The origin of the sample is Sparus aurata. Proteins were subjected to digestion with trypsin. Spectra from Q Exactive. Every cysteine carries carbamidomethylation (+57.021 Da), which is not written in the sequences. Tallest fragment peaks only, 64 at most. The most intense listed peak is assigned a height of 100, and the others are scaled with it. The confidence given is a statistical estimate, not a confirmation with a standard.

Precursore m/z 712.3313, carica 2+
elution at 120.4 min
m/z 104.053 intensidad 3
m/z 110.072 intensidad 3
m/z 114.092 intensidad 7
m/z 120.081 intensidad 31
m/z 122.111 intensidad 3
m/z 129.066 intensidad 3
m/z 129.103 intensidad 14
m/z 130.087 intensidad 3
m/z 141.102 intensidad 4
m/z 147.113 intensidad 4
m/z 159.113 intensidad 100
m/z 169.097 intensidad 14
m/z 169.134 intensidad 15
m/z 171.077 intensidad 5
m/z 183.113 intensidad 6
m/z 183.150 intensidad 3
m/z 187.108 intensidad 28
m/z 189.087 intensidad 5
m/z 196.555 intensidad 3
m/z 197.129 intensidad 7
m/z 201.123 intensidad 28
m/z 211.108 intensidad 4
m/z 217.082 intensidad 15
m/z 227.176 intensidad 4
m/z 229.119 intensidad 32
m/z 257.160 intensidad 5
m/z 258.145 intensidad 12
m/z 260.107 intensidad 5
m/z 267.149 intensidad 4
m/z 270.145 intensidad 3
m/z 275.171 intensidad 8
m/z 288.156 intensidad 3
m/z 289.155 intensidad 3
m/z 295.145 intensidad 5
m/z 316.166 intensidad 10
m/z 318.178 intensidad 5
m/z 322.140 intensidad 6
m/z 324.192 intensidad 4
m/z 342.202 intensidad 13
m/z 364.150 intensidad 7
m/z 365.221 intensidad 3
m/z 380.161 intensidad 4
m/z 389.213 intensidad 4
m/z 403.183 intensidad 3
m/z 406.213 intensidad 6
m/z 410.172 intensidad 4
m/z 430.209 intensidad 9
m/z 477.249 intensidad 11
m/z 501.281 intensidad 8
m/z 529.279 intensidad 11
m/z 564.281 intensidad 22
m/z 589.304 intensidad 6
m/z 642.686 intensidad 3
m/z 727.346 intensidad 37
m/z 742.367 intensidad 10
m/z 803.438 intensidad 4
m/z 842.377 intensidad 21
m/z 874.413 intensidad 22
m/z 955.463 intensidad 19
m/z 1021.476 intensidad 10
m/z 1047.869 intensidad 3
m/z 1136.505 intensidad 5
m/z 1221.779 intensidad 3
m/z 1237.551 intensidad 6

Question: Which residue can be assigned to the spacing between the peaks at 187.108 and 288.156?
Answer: The step is 101.048; threonine (T) has residue mass 101.048 and matches it.

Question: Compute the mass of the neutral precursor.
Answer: 1422.648 Da, where the mass equals 2 times (m/z − 1.00728).

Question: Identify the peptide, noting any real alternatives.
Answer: SVTDFFYSAMQK
ID confidence: 0.99

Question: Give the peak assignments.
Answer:
104.053  immonium M
120.081  immonium F
129.103  y(1)-H2O
130.087  y(1)-NH3
147.113  y(1)
159.113  a(2)
169.097  b(2)-H2O
183.113  internal VT-H2O
187.108  b(2)
189.087  internal TD-CO
201.123  internal VT
217.082  internal TD
257.160  y(2)-H2O
258.145  y(2)-NH3
260.107  internal MQ
267.149  internal FF-CO
270.145  b(3)-H2O
275.171  y(2)
288.156  b(3)
295.145  internal FF
322.140  internal YSA
364.150  internal TDF
403.183  b(4)
406.213  y(3)
410.172  internal DFF
477.249  y(4)
564.281  y(5)
727.346  y(6)
842.377  b(7)-H2O
874.413  y(7)
1021.476  y(8)
1136.505  y(9)
1237.551  y(10)

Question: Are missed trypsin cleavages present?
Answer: It has none.

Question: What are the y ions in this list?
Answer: y1, y2, y3, y4, y5, y6, y7, y8, y9 and y10.